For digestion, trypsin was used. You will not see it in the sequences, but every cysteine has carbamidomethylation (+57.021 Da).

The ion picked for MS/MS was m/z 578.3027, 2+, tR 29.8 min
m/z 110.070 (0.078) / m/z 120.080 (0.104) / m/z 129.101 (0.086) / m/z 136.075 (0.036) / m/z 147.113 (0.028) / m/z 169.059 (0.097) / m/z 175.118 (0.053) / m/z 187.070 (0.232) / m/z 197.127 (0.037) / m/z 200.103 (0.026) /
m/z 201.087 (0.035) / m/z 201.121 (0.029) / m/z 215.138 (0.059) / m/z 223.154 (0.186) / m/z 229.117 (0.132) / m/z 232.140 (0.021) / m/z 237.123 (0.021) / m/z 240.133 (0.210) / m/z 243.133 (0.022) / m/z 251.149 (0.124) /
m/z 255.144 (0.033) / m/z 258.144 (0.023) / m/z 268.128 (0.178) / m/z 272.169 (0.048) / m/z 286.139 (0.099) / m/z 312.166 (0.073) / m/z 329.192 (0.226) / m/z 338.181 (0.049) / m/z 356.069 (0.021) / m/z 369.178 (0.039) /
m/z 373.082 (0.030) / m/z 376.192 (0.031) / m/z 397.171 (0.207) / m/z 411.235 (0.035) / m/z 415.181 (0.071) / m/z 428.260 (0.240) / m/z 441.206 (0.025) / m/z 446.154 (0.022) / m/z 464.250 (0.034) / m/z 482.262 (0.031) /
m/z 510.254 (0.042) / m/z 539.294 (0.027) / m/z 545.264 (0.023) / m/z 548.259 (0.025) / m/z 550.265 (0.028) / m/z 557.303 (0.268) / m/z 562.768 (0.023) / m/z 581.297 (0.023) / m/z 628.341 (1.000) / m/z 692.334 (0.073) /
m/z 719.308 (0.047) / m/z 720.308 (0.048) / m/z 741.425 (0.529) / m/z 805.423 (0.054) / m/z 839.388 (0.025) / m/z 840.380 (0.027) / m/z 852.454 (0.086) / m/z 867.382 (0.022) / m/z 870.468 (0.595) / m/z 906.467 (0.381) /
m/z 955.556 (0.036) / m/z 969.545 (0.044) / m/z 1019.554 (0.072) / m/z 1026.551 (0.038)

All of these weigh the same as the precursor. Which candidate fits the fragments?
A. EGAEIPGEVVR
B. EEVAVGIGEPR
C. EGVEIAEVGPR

C

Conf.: firm
Assigned peaks:
169.059 b2-H2O
175.118 y1
187.070 b2
201.087 internal-AE
201.121 internal-VE-CO
215.138 internal-EI-CO
229.117 internal-VE
243.133 internal-EI
255.144 y2-NH3
258.144 a3
268.128 b3-H2O
272.169 y2
286.139 b3
312.166 y3-NH3
329.192 y3
397.171 b4-H2O
411.235 y4-NH3
415.181 b4
428.260 y4
510.254 b5-H2O
539.294 y5-H2O
557.303 y5
581.297 b6-H2O
628.341 y6
741.425 y7
852.454 y8-H2O
870.468 y8
969.545 y9
1026.551 y10